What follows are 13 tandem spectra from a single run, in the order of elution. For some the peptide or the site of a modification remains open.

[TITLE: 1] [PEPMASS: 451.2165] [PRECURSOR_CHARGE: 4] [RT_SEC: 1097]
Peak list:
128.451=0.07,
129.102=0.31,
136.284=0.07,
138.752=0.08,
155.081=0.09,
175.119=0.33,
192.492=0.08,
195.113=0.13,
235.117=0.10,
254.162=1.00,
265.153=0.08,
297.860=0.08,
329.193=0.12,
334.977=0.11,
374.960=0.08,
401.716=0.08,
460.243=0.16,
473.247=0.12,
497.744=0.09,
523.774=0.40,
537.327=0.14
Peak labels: {"y1 +R": 175.119, "y3 +PG": 329.193, "y9++": 473.247, "y10++ +T": 523.774, "b2 +RP": 254.162, "b4-H3PO4": 460.243, "internal PG": 155.081, "internal PH": 235.117}
Peptide: RPHS(ph)PTTGSSQTRPGR [0.85]; other [0.15]

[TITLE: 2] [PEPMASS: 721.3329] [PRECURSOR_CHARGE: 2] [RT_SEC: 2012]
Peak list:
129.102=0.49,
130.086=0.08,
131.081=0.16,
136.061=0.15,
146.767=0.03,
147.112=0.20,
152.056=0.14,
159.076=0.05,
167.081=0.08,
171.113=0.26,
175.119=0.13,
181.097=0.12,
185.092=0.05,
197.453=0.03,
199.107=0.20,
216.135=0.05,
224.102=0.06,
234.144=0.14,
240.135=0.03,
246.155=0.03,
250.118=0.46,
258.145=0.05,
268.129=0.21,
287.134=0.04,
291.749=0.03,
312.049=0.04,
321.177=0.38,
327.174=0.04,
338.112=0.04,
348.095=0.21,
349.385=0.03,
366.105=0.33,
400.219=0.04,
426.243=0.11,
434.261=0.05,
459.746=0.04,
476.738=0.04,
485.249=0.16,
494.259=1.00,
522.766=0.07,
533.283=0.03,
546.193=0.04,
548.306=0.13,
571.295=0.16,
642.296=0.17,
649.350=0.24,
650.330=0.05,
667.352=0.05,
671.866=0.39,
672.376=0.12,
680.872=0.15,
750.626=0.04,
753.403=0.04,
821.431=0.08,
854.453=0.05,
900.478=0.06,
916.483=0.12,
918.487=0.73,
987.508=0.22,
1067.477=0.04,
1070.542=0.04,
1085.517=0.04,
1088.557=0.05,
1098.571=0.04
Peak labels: {"y1 +K": 147.112, "y2 +S": 234.144, "y3 +S": 321.177, "y4 +I": 434.261, "y5 +N": 548.306, "y6 +T": 649.350, "y8 +TA": 821.431, "y9 +P": 918.487, "y9++": 459.746, "y12++ +PTS(ph)": 642.296, "b2 +SA": 159.076, "y1-H2O": 129.102, "y1-NH3": 130.086, "y2-H2O": 216.135, "y9-H2O": 900.478, "y10-H3PO4": 987.508, "y10-H2O": 1067.477, "y10-H3PO4++": 494.259, "y11-H3PO4": 1088.557, "a2": 131.081, "internal PT-CO": 171.113, "internal PT-H2O": 181.097, "internal PT": 199.107, "internal ATN": 287.134, "internal PTS(ph)-H2O": 348.095, "internal PTS(ph)": 366.105, "internal ATNI": 400.219}
Peptide: SAPTS(ph)PTATNISSK [0.99]

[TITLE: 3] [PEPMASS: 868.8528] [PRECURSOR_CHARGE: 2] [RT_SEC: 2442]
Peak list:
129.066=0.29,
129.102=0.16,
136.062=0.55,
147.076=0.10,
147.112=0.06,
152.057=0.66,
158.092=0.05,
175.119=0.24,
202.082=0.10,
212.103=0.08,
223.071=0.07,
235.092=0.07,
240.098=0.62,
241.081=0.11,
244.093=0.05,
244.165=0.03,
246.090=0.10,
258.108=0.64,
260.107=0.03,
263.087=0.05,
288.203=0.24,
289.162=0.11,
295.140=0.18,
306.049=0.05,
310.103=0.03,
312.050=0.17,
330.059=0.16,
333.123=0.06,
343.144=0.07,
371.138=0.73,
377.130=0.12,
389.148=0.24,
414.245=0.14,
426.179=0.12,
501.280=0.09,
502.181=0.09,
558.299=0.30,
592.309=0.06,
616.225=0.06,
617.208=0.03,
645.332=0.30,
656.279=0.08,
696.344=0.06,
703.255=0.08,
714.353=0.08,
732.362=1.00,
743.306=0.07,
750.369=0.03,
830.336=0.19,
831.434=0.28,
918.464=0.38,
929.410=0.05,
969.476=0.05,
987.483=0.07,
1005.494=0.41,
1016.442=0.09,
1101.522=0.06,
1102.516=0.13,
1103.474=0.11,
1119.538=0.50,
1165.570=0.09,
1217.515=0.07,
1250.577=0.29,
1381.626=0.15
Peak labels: {"y1 +R": 175.119, "y2 +L": 288.203, "y6": 656.279, "y7 +S": 743.306, "y8 +S": 830.336, "y9 +V": 929.410, "y10 +S": 1016.442, "y11 +S": 1103.474, "y12 +N": 1217.515, "b2 +EQ": 258.108, "b3 +M": 389.148, "y1-NH3": 158.092, "y4-H3PO4": 414.245, "y5-H3PO4": 501.280, "y6-H3PO4": 558.299, "y7-H3PO4": 645.332, "y8-H3PO4": 732.362, "y9-H3PO4": 831.434, "y10-H3PO4": 918.464, "y11-H3PO4": 1005.494, "y12-H3PO4": 1119.538, "y13-H3PO4": 1250.577, "y14-H3PO4": 1381.626, "b2-H2O": 240.098, "b2-NH3": 241.081, "b3-H2O": 371.138, "b4-H2O": 502.181, "b5-H2O": 616.225, "b5-NH3": 617.208, "b6-H2O": 703.255, "internal NS": 202.082, "internal MM-CO": 235.092, "internal MN": 246.090, "internal QM": 260.107, "internal MM": 263.087, "internal MNS": 333.123, "internal MMN": 377.130}
Peptide: EQMMNSSVSSGSGS(ph)LR [0.90]; EQMMNSSVSSGS(ph)GSLR [0.05]
Positional isomers that this scan does not fully resolve.

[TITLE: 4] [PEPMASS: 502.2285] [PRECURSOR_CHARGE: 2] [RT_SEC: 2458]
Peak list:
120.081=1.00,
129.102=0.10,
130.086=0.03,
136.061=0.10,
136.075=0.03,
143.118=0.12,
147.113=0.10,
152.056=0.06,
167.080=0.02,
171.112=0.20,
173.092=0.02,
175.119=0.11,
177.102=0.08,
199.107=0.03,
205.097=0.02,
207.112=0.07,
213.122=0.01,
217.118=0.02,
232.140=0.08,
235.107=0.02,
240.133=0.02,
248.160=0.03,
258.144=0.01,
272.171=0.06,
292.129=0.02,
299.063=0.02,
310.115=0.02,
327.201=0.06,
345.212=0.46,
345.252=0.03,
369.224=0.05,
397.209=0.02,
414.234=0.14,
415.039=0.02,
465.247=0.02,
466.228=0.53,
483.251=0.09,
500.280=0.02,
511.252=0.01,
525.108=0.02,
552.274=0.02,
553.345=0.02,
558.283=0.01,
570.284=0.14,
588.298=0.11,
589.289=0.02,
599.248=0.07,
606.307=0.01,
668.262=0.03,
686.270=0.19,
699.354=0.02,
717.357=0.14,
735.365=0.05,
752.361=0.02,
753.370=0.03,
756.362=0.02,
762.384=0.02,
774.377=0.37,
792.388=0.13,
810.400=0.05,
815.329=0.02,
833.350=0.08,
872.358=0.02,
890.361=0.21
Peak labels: {"y1 +K": 147.113, "y2 +T": 248.160, "y3 +P": 345.212, "y5 +SS(ph)": 599.248, "y6 +S": 686.270, "y7 +F": 833.350, "y8 +G": 890.361, "b2 +LG": 171.112, "y1-H2O": 129.102, "y1-NH3": 130.086, "y3-H2O": 327.201, "y4-H3PO4": 414.234, "y6-H3PO4": 588.298, "y6-H2O": 668.262, "y7-H3PO4": 735.365, "y7-H2O": 815.329, "y8-H3PO4": 792.388, "y8-H2O": 872.358, "a2": 143.118, "internal GF-CO": 177.102, "internal PT": 199.107, "internal GF": 205.097, "internal FS-CO": 207.112, "internal FS": 235.107, "internal GFS": 292.129, "F immonium": 120.081}
Peptide: LGFSSS(ph)PTK [0.95]

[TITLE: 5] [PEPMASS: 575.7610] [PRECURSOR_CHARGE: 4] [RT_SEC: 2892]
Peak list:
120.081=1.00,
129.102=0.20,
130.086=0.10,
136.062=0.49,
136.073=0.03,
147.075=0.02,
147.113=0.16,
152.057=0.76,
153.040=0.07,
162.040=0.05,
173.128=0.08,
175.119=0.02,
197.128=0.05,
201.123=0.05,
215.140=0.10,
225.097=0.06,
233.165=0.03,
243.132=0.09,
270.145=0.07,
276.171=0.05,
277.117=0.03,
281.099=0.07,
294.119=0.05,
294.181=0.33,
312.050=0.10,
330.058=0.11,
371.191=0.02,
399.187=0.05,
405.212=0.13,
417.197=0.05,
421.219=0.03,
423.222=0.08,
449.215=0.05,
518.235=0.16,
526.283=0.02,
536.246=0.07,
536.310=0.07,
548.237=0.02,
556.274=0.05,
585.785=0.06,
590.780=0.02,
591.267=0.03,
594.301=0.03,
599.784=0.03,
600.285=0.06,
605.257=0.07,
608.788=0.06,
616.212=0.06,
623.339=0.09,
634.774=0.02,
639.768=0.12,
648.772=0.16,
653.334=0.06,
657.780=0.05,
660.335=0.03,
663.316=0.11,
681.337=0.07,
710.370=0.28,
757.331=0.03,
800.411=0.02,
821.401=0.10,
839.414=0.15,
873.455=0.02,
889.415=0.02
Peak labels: {"y1 +K": 147.113, "y2 +F": 294.181, "y3 +E": 423.222, "y4 +L": 536.310, "y5 +S": 623.339, "y6 +S": 710.370, "y7 +E": 839.414, "y14+++": 556.274, "b2 +EL": 243.132, "b11++": 657.780, "y1-H2O": 129.102, "y1-NH3": 130.086, "y2-H2O": 276.171, "y3-H2O": 405.212, "y7-H2O": 821.401, "b4-H2O": 449.215, "b5-H3PO4": 536.246, "b5-H2O": 616.212, "b9-H2O++": 548.237, "b10-H2O++": 605.257, "b11-H3PO4++": 608.788, "b11-H2O++": 648.772, "a2": 215.140, "internal LS-CO": 173.128, "internal LS": 201.123, "internal SH": 225.097, "internal FE": 277.117, "internal ESSL": 417.197, "internal PPREN": 594.301, "F immonium": 120.081}
Peptide: ELSHS(ph)PPRENSFESSLEFK [0.55]; ELS(ph)HSPPRENSFESSLEFK [0.40]
Positional isomers that this scan does not fully resolve.

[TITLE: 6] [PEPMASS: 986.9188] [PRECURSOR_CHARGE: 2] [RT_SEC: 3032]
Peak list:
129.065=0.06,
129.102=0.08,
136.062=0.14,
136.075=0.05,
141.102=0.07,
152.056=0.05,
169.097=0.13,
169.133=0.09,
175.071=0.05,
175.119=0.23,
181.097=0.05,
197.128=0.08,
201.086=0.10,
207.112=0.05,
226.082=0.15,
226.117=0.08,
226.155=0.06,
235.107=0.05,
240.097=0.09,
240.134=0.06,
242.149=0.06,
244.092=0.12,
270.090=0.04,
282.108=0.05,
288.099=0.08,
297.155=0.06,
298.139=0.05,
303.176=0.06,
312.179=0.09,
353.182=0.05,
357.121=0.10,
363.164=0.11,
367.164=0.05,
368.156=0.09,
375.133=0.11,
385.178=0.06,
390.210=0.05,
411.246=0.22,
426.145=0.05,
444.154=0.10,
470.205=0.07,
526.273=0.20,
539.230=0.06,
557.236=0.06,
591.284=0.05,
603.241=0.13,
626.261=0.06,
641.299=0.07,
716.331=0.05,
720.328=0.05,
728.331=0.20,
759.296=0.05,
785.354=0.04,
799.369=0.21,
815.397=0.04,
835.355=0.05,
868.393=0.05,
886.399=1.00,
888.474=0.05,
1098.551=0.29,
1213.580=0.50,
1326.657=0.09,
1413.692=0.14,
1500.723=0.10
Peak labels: {"y1 +R": 175.119, "y2 +H": 312.179, "y3 +V": 411.246, "y4 +D": 526.273, "y5 +D": 641.299, "y6 +S": 728.331, "y7 +A": 799.369, "y8 +S": 886.399, "y10 +LV": 1098.551, "y11 +D": 1213.580, "y12 +I": 1326.657, "y13 +S": 1413.692, "y14 +S": 1500.723, "b2 +SS": 175.071, "y8-H2O": 868.393, "b3-H3PO4": 244.092, "b4-H3PO4": 375.133}
Peptide: SSS(ph)MSSIDLVSASDDVHR [0.80]; SS(ph)SMSSIDLVSASDDVHR [0.10]; S(ph)SSMSSIDLVSASDDVHR [0.05]
Positional isomers that this scan does not fully resolve.

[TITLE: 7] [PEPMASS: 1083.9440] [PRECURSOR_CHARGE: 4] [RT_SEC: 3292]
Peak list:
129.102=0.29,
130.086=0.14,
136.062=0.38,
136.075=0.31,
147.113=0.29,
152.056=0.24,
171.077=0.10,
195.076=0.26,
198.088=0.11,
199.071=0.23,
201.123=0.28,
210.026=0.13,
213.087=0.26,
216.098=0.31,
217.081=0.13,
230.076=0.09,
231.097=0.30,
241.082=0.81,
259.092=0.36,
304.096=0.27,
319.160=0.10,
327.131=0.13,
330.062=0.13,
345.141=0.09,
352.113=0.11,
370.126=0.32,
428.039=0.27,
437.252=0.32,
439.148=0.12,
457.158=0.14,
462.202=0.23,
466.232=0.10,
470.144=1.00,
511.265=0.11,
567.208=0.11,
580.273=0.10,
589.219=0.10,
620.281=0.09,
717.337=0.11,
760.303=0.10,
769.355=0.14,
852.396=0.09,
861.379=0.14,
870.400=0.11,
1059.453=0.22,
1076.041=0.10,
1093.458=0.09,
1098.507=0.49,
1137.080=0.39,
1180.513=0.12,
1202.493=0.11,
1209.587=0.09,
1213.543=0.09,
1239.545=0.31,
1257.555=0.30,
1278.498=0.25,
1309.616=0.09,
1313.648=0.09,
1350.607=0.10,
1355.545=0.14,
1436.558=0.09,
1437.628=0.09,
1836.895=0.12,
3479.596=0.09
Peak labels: {"y1 +K": 147.113, "y3 +GD": 319.160, "y4 +F": 466.232, "y5 +N": 580.273, "y6 +H": 717.337, "y8 +GS": 861.379, "y12": 1355.545, "b2 +EE": 259.092, "y1-H2O": 129.102, "y1-NH3": 130.086, "y12-H3PO4": 1257.555, "b2-H2O": 241.082, "b3-H2O": 370.126, "b4-H2O": 457.158, "a2": 231.097, "p-H3PO4++++": 1059.453, "internal GGD": 230.076, "internal ESQ-H2O": 327.131, "internal ESQ": 345.141, "internal PLYH": 511.265, "internal PLYHEE": 769.355, "Y immonium": 136.075}
Peptide: EEESQPLYHEETIDLGGDEFASEENEPTS(ph)EGSHNFGDK [0.55]; other [0.45]

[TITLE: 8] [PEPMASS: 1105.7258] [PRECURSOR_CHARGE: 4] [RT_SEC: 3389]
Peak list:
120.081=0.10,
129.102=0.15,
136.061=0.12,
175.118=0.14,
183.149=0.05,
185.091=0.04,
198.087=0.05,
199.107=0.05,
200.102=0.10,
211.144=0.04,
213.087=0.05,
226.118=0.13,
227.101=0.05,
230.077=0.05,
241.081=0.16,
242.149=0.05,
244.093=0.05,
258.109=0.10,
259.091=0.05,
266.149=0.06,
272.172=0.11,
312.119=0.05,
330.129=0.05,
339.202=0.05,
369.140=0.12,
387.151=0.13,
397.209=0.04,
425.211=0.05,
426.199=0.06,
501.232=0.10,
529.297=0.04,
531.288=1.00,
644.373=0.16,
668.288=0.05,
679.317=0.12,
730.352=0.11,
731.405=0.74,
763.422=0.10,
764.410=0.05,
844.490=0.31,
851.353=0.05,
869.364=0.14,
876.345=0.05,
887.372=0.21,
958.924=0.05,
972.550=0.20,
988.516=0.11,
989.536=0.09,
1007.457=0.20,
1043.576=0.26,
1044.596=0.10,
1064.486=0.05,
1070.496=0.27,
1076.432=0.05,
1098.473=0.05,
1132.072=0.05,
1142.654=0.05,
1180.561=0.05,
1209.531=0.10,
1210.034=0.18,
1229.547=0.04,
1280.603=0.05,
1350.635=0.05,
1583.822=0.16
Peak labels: {"y1 +R": 175.118, "y5": 531.288, "y5++": 266.149, "y6 +L": 644.373, "y7 +S": 731.405, "y8 +L": 844.490, "y9 +Q": 972.550, "y10 +A": 1043.576, "y11 +V": 1142.654, "y15": 1583.822, "y22++": 1229.547, "b2 +QE": 258.109, "b3 +E": 387.151, "b8": 887.372, "y19-NH3++": 1064.486, "y22-H3PO4++": 1180.561, "y24-H3PO4++": 1280.603, "b2-NH3": 241.081, "b3-H2O": 369.140, "b8-H2O": 869.364, "internal LP-CO": 183.149, "internal PS": 185.091, "internal PT": 199.107, "internal AQ": 200.102, "internal LP": 211.144, "internal PD": 213.087, "internal QP": 226.118, "internal EP": 227.101, "internal QL": 242.149, "internal NE": 244.093, "internal EE": 259.091, "internal PSTSQ": 501.232}
Peptide: QEEPSTSQPMSTTNEDAEPESGRS(ph)T(ph)PDTQVAQLSLPTASR [0.30]; QEEPSTSQPMSTTNEDAEPES(ph)GRST(ph)PDTQVAQLSLPTASR [0.30]; QEEPSTSQPMSTTNEDAEPES(ph)GRS(ph)TPDTQVAQLSLPTASR [0.20]; other [0.20]
Positional isomers that this scan does not fully resolve.

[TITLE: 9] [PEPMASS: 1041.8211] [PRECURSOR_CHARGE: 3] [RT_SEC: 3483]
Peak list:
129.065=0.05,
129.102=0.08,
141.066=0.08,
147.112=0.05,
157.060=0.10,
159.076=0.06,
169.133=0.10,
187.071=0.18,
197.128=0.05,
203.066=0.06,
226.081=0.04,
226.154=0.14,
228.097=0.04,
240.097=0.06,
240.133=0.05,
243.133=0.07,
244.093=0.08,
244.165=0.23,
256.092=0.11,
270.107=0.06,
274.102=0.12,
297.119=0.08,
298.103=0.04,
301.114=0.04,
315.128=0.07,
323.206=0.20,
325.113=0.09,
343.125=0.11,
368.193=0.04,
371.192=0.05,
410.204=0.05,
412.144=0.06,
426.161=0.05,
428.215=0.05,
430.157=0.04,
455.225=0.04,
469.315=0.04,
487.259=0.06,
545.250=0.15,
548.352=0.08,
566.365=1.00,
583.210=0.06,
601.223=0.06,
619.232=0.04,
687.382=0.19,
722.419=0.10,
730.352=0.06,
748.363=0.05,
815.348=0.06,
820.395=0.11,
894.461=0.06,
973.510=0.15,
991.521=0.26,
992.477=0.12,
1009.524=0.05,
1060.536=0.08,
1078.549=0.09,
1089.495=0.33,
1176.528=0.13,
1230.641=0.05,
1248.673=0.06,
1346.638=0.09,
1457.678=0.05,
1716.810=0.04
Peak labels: {"y1 +K": 147.112, "y2 +P": 244.165, "y4 +PK": 469.315, "y5 +P": 566.365, "y7 +SS(ph)": 820.395, "y10 +PGD": 1089.495, "y10++": 545.250, "y11 +S": 1176.528, "y13 +GL": 1346.638, "y16 +LEQ": 1716.810, "b2 +AD": 187.071, "b3 +S": 274.102, "b8": 619.232, "b10 +PV": 815.348, "y1-H2O": 129.102, "y2-H2O": 226.154, "y7-H3PO4": 722.419, "y9-H3PO4": 894.461, "y10-H3PO4": 991.521, "y11-H3PO4": 1078.549, "y14-NH3": 1457.678, "b3-H2O": 256.092, "b4-H2O": 343.125, "b5-H2O": 430.157, "b8-H2O": 601.223, "a2": 159.076, "internal PV-CO": 169.133, "internal PV": 197.128, "internal DS": 203.066, "internal LE": 243.133, "internal PGD": 270.107, "internal EQG-H2O": 297.119, "internal EQG": 315.128, "internal PPK": 323.206, "internal LEQ": 371.192, "internal LEQG": 428.215}
Peptide: ADSSSGGGPVFSSTGILEQGLSPGDSS(ph)PPKPK [0.80]; ADSSSGGGPVFSSTGILEQGLSPGDS(ph)SPPKPK [0.10]
Positional isomers that this scan does not fully resolve.

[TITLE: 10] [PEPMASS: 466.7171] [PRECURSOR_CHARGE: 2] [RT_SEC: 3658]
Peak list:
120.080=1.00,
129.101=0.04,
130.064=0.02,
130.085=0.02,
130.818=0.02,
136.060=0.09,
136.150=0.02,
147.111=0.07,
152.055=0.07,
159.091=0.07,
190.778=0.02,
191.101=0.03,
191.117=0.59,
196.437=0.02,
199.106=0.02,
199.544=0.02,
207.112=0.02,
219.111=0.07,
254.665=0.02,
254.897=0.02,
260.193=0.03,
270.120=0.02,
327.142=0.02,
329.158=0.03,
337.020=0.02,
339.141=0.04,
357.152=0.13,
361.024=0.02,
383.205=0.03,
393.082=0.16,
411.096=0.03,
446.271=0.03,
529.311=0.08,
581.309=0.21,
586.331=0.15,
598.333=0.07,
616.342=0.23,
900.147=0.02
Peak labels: {"y1 +K": 147.111, "y2 +L": 260.193, "y3 +W": 446.271, "b2 +AF": 219.111, "y1-H2O": 129.101, "y1-NH3": 130.085, "y4-H3PO4": 529.311, "y5-H3PO4": 616.342, "a2": 191.117, "F immonium": 120.080, "W immonium": 159.091}
Peptide: AFST(ph)WLK [0.60]; AFS(ph)TWLK [0.35]
Positional isomers that this scan does not fully resolve.

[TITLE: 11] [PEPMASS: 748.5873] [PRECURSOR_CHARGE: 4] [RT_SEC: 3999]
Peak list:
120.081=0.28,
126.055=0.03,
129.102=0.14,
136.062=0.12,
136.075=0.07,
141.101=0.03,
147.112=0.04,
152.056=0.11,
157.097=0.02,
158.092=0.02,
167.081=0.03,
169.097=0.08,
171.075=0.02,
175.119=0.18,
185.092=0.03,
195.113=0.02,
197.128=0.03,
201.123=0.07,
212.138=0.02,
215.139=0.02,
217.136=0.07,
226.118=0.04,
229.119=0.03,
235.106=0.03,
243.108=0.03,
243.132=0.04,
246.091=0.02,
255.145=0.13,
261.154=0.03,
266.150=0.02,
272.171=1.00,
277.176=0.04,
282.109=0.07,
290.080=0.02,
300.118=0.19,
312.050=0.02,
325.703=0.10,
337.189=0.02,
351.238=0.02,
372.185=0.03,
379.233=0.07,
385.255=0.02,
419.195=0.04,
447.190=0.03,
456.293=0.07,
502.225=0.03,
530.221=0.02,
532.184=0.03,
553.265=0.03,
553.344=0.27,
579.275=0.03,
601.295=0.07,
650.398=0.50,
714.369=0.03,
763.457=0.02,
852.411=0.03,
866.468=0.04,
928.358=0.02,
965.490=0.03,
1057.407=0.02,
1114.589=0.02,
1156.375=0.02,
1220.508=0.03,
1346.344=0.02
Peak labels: {"y1 +R": 175.119, "y2 +P": 272.171, "y3 +L": 385.255, "y4 +A": 456.293, "y5 +P": 553.344, "y5++": 277.176, "y6 +P": 650.398, "y6++": 325.703, "y8 +SE": 866.468, "y10 +FT": 1114.589, "b5": 579.275, "y1-NH3": 158.092, "y2-NH3": 255.145, "b2-H2O": 212.138, "b11-H3PO4": 1220.508, "internal PA-CO": 141.101, "internal PS-CO": 157.097, "internal PS-H2O": 167.081, "internal PA": 169.097, "internal PS": 185.092, "internal PP": 195.113, "internal DI-CO": 201.123, "internal DI": 229.119, "internal SF": 235.106, "internal PPA": 266.150, "internal PSD-H2O": 282.109, "internal PSD": 300.118, "internal PPAL": 379.233, "internal FPSD": 447.190, "F immonium": 120.081}
Peptide: KTSFDQDS(ph)DVDIFPSDFTSEPPALPR [0.65]; KTSFDQDSDVDIFPS(ph)DFTSEPPALPR [0.20]; other [0.15]
Positional isomers that this scan does not fully resolve.

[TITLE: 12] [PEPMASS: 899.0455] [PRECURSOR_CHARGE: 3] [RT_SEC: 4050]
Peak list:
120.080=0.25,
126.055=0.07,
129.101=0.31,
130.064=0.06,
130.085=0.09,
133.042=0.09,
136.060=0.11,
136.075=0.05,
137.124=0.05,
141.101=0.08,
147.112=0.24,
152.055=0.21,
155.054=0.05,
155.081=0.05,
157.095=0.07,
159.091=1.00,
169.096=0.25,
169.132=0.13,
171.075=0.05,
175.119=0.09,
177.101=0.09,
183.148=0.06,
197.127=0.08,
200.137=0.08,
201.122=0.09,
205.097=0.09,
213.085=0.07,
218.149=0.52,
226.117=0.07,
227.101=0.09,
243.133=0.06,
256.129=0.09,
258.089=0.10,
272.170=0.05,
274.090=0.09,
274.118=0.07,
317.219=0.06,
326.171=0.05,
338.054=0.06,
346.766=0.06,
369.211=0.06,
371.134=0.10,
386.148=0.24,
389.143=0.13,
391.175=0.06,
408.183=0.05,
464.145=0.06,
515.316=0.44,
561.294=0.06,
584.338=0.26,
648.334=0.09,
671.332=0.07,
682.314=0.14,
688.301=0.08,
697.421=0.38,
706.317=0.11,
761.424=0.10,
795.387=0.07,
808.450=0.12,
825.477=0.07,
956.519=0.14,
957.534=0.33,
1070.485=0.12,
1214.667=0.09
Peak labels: {"y1 +K": 147.112, "y2 +A": 218.149, "y3 +V": 317.219, "y5 +PT": 515.316, "y6 +S(ph)": 682.314, "y7 +L": 795.387, "b2 +GF": 205.097, "b3 +W": 391.175, "b6 +SDI": 706.317, "y1-H2O": 129.101, "y1-NH3": 130.085, "y2-H2O": 200.137, "y2-NH3": 201.122, "y6-H3PO4": 584.338, "y7-H3PO4": 697.421, "y8-H3PO4": 825.477, "y9-H3PO4": 956.519, "y12-H3PO4++": 671.332, "b6-H2O": 688.301, "a2": 177.101, "internal PC(cam)": 258.089, "internal WS": 274.118, "internal PTVA": 369.211, "internal WSD-H2O": 371.134, "internal PC(cam)Q": 386.148, "internal WSD": 389.143, "internal C(cam)STD": 464.145, "F immonium": 120.080, "C(cam) immonium": 133.042, "W immonium": 159.091}
Peptide: GFWSDIC(cam)STDSPC(cam)QMQLS(ph)PTVAK [0.99]

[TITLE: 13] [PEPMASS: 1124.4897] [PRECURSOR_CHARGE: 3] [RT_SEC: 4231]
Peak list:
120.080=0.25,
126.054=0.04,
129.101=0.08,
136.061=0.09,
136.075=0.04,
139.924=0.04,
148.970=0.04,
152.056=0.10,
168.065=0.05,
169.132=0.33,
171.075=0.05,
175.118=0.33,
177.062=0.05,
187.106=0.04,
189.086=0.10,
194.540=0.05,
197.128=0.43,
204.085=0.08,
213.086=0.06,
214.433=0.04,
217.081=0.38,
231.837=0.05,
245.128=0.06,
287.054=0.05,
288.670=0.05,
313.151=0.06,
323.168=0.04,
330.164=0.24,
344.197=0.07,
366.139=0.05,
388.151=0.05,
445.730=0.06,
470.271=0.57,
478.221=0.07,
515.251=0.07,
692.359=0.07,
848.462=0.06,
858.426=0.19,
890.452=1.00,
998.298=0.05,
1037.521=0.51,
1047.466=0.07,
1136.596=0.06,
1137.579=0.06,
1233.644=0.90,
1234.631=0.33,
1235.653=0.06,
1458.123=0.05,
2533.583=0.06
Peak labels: {"y1 +R": 175.118, "y4 +TSD": 478.221, "y6 +TL": 692.359, "y8 +PT": 890.452, "y8++": 445.730, "y9 +F": 1037.521, "y10 +V": 1136.596, "y11 +P": 1233.644, "b2 +SE": 217.081, "b3 +L": 330.164, "b8": 858.426, "a2": 189.086, "internal PV-CO": 169.132, "internal VS": 187.106, "internal PV": 197.128, "internal FP": 245.128, "internal FPV": 344.197, "F immonium": 120.080}
Peptide: SELVSEGRPVETDS(ph)ES(ph)EFPVFPTTLTSDR [0.40]; SELVSEGRPVET(ph)DSES(ph)EFPVFPTTLTSDR [0.25]; SELVSEGRPVET(ph)DS(ph)ESEFPVFPTTLTSDR [0.20]; other [0.15]
Positional isomers that this scan does not fully resolve.

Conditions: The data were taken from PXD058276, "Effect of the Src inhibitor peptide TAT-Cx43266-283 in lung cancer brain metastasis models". Organism of origin: Mus musculus. Proteins were cut into peptides with trypsin. The experiment used Q Exactive as its mass spectrometer.